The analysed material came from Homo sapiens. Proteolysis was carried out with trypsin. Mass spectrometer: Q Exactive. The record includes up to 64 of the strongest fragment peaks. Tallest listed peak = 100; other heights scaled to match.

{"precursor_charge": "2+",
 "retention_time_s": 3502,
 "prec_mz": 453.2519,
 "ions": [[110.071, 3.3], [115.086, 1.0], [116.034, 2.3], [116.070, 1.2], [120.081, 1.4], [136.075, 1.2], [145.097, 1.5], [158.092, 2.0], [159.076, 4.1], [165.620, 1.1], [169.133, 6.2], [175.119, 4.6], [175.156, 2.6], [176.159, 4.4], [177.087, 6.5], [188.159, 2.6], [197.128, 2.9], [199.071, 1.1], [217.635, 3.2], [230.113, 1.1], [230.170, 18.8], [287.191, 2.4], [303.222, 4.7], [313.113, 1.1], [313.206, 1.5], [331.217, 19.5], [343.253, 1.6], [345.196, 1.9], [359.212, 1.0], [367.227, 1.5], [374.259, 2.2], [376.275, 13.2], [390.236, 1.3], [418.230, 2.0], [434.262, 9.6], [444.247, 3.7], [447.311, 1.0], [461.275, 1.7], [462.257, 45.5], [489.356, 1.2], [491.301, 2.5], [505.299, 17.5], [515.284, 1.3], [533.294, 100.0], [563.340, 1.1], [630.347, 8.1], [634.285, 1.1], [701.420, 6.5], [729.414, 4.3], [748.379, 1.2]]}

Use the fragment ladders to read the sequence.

The uncharged mass of the precursor at m/z 453.2519 (2+) is 904.489 Da.

b ladder, read from the N-terminal end, beginning with a proton (1.007):
b1 331.217: +330.210 = T with the terminal +229.16
b2 462.257: +131.040 = M
b3 533.294: +71.037 = A
b4 630.347: +97.053 = P
b5 729.414: +99.067 = V
Last b ion to MH+ minus water: 158.07 = a gap consistent with A + S, or G + T

The steps fix [+229.1629]-TMAPV<gap 158.07>, where a mass stands for residues that they leave open.

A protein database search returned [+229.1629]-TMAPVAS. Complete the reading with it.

The gap of 158.07 is AS, calculated 158.069.
Its calculated mass is 904.489 Da, and the precursor gives 904.489.

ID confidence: 0.90
Peak annotations:
ion	m/z
y2-H2O	159.076
int(PV-CO)	169.133
y2	177.087
int(PV)	197.128
whole tag	230.170
a1	303.222
b1	331.217
a2	434.262
y5	444.247
b2	462.257
a3	505.299
b3-H2O	515.284
b3	533.294
b4	630.347
a5	701.420
b5	729.414